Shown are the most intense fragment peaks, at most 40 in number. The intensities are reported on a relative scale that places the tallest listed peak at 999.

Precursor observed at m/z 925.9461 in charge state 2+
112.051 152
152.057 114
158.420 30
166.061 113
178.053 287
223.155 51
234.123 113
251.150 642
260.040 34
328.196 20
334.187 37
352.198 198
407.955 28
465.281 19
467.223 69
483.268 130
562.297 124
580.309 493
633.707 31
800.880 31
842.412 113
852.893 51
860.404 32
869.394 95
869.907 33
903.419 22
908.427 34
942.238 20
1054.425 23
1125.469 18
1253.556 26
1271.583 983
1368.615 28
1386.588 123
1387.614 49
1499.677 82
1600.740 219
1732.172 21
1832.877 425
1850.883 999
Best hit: IHTRDM(ox)RMM(ox)GGLWSK (long shot) or IHTRDM(ox)RM(ox)MGGLWSK (long shot) or IHTRDMRM(ox)M(ox)GGLWSK (long shot)
Localization is not certain.
Protein: NADH-quinone oxidoreductase subunit M (nuoM, P0AFE9); Residues: 366-380; Species: Escherichia coli; Precursor neutral mass: 1849.878 Da
Peak labels for the leading candidate: 1499.677 -> y12, 1600.740 -> y13, 800.880 -> y13²⁺, 869.394 -> y14²⁺, 251.150 -> b2, 352.198 -> b3, 852.893 -> b14²⁺, 860.404 -> y14-H2O²⁺, 334.187 -> b3-H2O, 223.155 -> a2, 1850.883 -> prec

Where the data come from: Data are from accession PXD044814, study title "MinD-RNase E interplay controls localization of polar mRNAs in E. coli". The sample comes from Escherichia coli. The digestion used trypsin. Measurements were performed with Q Exactive Plus as the instrument. Fragments with a clear isotope pattern were recalculated as singly charged ions.